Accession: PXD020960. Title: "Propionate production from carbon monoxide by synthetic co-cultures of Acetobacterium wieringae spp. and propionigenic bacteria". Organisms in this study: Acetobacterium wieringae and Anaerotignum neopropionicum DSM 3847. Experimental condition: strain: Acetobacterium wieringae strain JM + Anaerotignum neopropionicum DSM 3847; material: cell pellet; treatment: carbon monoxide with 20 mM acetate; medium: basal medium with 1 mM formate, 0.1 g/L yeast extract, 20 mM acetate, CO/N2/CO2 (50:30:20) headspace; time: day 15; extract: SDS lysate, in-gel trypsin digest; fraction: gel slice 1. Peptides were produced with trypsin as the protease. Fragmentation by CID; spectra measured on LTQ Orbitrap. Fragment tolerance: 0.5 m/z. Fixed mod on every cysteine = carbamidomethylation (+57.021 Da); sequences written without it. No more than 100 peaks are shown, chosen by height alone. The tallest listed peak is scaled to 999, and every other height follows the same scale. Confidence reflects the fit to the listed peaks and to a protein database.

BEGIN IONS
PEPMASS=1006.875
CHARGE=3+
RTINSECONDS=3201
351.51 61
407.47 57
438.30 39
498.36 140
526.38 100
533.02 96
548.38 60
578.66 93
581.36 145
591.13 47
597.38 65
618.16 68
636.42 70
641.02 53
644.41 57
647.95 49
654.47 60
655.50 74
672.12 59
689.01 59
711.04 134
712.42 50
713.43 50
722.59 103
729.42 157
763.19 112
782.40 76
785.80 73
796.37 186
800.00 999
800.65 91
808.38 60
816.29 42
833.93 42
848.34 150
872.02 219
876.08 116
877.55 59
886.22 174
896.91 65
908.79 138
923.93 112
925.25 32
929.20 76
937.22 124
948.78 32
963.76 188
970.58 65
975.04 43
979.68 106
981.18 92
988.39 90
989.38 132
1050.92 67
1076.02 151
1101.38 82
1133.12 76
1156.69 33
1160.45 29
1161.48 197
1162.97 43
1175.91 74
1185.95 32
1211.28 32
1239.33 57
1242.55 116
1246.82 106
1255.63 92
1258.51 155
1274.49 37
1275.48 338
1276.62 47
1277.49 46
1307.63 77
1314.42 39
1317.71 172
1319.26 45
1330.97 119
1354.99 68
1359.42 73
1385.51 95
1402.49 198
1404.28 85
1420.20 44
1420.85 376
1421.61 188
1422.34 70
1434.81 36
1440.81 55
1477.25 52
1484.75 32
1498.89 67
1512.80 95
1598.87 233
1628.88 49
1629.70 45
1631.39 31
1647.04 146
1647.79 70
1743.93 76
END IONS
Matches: {"LQGLNTQLPDNLIPLINPLGEENSIM(ox)R": "fairly high, 90%"}
PTMs: oxidation on M26
From protein: Phenylalanine--tRNA ligase beta subunit (pheT, A0ABY6HKW3)
Labelled peaks: 498.36 -> a5, 526.38 -> b5, 533.02 -> y9^2+, 581.36 -> y10^2+, 636.42 -> y5, 711.04 -> b13^2+, 800.00 -> y14^2+, 1076.02 -> y19^2+, 1161.48 -> y10, 1258.51 -> y11-17, 1275.48 -> y11, 1276.62 -> y11 isotope, 1307.63 -> b12, 1420.85 -> b13, 1598.87 -> y14, 1743.93 -> b16